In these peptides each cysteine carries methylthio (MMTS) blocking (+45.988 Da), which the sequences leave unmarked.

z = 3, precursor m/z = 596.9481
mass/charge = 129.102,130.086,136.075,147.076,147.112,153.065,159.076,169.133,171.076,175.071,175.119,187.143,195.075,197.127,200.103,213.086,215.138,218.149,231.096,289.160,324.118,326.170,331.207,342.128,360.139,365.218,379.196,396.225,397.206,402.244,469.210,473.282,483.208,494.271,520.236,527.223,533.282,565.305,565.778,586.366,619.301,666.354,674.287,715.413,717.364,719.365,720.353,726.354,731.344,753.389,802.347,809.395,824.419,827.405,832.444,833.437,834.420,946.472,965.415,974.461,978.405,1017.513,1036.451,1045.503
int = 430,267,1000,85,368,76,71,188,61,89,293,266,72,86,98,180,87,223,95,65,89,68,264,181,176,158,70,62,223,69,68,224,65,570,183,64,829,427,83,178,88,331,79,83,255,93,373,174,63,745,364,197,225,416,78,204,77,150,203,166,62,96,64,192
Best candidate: SSNTHFQYASTAYGVR
ID confidence: 0.99
Modified residues: none
Molecular formula: C78H113N23O26
Mass error: -0.1 ppm
Bond coverage: 11 of 15
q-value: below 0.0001
Species: Saccharomyces cerevisiae
Residues whose order the peaks leave open: N3-H5, G14-V15
Fragment ions: 175.119 (y(1)), 331.207 (y(3)), 494.271 (y(4)), 565.305 (y(5)), 666.354 (y(6)), 753.389 (y(7)), 824.419 (y(8)), 175.071 (b(2)), 527.223 (b(5)), 674.287 (b(6)), 802.347 (b(7)), 965.415 (b(8)), 483.208 (b(8)²⁺), 1036.451 (b(9)), 147.076 (a(2)), 136.075 (immonium Y)

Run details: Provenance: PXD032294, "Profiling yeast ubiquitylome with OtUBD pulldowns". The origin of the sample is Saccharomyces cerevisiae. Conditions of this sample: material: whole cell lysate, affinity pulldown eluate; medium: YPD; time: mid-exponential phase. The proteins had been digested by trypsin. The peptides were measured on Q Exactive.